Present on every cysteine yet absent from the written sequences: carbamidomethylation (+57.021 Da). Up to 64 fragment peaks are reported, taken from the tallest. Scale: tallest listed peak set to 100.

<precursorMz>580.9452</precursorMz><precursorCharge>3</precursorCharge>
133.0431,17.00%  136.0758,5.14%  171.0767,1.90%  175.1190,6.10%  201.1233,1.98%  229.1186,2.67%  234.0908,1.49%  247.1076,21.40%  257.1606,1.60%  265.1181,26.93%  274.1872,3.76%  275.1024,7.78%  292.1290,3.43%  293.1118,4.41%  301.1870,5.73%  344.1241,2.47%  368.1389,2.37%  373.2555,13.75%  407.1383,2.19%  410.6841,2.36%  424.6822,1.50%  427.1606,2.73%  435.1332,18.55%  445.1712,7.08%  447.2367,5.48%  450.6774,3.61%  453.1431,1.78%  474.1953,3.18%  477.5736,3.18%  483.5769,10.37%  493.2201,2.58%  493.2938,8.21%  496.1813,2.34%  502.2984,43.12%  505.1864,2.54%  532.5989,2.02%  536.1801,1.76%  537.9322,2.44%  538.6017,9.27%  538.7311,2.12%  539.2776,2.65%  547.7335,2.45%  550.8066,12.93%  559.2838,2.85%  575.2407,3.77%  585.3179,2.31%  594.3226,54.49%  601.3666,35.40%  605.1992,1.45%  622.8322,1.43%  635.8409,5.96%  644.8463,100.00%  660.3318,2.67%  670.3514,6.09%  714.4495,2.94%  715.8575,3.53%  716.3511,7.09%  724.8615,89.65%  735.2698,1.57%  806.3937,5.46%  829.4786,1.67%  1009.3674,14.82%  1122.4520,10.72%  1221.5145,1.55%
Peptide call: EYCTSDRDIVEVVR - 99%
Elemental formula: C72H117N21O27S | Monoisotopic mass: 1739.8148 Da | Precursor mass error: -0.6 ppm | Share of listed intensity explained: 84% | Precursor neutral mass: 1739.814 Da
Fragment annotation: y11++ (644.8463), y12++ (724.8615), y10++ (594.3226), y4 (502.2984), y5 (601.3666), a2 (265.1181), b3-H2O (435.1332), C(cam) immonium (133.0431), b8-H2O (1009.3674), y3 (373.2555), y9++ (550.8066), b9-H2O (1122.4520), y12+++ (483.5769), y8++ (493.2938), b2-H2O (275.1024), y12-NH3++ (716.3511), y1 (175.1190), y11-H2O++ (635.8409), y5++ (301.1870), y13++ (806.3937), Y immonium (136.0758), b2 (293.1118), y2 (274.1872), y12-H2O++ (715.8575), internal SDRD (474.1953), y6 (714.4495), internal DI (229.1186), b8-H2O++ (505.1864), y13+++ (537.9322), y10-H2O++ (585.3179), internal DI-CO (201.1233), b3 (453.1431), b4-H2O (536.1801), y7 (829.4786), y2-NH3 (257.1606), b10-H2O (1221.5145)

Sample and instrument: Recorded for this sample: run type: standard. Peptides were fragmented with HCD. Sample: chemically synthesised peptides.